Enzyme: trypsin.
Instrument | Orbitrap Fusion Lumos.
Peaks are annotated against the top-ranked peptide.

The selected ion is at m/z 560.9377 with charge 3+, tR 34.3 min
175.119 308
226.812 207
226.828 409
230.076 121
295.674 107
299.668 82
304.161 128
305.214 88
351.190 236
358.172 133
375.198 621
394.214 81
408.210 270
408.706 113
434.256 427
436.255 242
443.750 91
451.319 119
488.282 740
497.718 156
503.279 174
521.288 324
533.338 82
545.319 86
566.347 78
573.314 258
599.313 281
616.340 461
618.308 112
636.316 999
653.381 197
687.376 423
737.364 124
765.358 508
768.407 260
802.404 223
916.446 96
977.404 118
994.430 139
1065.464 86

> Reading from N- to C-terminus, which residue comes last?
It is arginine (R).

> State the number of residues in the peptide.
The peptide has 12 residues.

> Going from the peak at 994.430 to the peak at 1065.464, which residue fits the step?
A residue mass of 71.037, that of alanine (A), matches the observed gap of 71.034.

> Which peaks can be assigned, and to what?
y(1) = 175.119, internal ND = 230.076, y(5)-H2O++ = 299.668, y(2) = 304.161, intact tag = 305.214, y(3)-NH3 = 358.172, y(3) = 375.198, b(1) = 434.256, y(4) = 488.282, b(2)-H2O = 503.279, b(2) = 521.288, y(5)-NH3 = 599.313, y(5) = 616.340, b(3)-H2O = 618.308, b(3) = 636.316, y(6) = 687.376, a(4) = 737.364, b(4) = 765.358, y(7) = 802.404, y(8) = 916.446, b(6)-NH3 = 977.404, b(6) = 994.430, b(7) = 1065.464

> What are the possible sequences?
(tmtpro)-ESDENDAQIAER, very high, 99%

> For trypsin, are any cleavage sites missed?
No missed cleavages.

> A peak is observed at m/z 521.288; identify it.
The ion b(2) accounts for m/z 521.288: the first 2 residues (ES), charge 1+.

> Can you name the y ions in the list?
y1, y2, y3, y4, y5, y6, y7 and y8.